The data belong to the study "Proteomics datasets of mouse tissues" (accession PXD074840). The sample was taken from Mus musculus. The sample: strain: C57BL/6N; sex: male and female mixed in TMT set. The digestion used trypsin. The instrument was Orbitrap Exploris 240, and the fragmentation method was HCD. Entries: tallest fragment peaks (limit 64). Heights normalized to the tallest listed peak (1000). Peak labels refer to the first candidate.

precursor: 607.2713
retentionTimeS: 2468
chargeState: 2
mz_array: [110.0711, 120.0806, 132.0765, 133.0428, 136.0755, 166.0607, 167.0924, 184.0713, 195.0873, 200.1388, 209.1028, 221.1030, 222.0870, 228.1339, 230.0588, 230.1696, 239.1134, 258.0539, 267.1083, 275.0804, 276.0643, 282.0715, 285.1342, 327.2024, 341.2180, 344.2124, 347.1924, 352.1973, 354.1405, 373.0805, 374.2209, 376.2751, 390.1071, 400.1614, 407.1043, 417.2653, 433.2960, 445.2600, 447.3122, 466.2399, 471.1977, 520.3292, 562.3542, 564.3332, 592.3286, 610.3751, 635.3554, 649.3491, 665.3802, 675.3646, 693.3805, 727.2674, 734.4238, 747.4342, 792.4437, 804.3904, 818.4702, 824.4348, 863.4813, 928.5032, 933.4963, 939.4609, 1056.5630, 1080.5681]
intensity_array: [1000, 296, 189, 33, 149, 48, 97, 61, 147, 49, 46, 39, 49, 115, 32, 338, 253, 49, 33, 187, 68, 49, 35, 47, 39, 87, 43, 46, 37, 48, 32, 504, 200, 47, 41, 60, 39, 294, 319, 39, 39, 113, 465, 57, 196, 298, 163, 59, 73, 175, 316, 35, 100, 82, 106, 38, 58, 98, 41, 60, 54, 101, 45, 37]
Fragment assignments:
- y1 +K[TMT6plex], 376.2751
- y2 +W, 562.3542
- y4 +MM, 824.4348
- y5 +D, 939.4609
- b2 +NC[Carbamidomethyl], 275.0804
- b3 +D, 390.1071
- b2-NH3, 258.0539
- b3-NH3, 373.0805
- internal C[Carbamidomethyl]DM, 407.1043
- imm. C(cam), 133.0428
- cleaved tag, 230.1696
Shortlist:
#1 NC[Carbamidomethyl]DMMWK[TMT6plex] (good, 90%)
Modifications: carbamidomethylation on C2 and a TMT 6/10/11-plex tag on K7
Precursor mass error: -1.0 ppm
Matched intensity: 25%
Bonds covered: 4 of 6
Organism: Mus musculus
Neutral mass: 1212.528 Da